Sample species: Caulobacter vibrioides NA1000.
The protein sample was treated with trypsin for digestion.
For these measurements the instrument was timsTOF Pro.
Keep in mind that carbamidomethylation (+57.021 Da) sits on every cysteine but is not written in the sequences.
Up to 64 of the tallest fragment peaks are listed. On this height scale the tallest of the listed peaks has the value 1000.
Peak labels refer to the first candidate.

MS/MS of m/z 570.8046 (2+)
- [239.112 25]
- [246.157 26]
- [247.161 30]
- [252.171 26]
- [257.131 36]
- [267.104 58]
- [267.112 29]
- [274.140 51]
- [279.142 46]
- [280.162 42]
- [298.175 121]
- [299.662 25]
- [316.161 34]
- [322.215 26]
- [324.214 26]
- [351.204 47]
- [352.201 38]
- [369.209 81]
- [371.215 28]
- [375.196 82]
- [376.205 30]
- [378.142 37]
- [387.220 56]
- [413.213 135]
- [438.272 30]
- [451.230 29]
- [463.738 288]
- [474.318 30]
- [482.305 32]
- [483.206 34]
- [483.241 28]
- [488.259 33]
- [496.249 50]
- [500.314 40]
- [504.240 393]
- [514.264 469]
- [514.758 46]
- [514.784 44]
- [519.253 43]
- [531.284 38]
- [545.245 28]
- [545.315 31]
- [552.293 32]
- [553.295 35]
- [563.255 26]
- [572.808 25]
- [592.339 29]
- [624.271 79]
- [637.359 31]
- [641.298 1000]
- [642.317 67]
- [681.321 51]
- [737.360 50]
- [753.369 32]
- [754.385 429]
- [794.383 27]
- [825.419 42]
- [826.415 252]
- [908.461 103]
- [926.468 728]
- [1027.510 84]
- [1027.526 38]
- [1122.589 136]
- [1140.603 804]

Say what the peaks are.
y2+ +AR = 246.157, y3+ +E = 375.196, y4+ +E = 504.240, y5+ +H = 641.298, y6+ +L = 754.385, y7+ +A = 825.419, y7++ = 413.213, y8+ +T = 926.468, y8++ = 463.738, y9+ +T = 1027.510, y9++ = 514.264, b4+ = 387.220, b5+ +L = 500.314, b6+ +H = 637.359, y5-NH3+ = 624.271, y6-NH3+ = 737.360, y8-H2O+ = 908.461, b3-H2O+ = 298.175, b4-H2O+ = 369.209, b5-H2O+ = 482.305, p+ = 1140.603, TTA internal = 274.140, ALHE internal = 451.230

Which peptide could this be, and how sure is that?
LTTALHEEAR - 0.99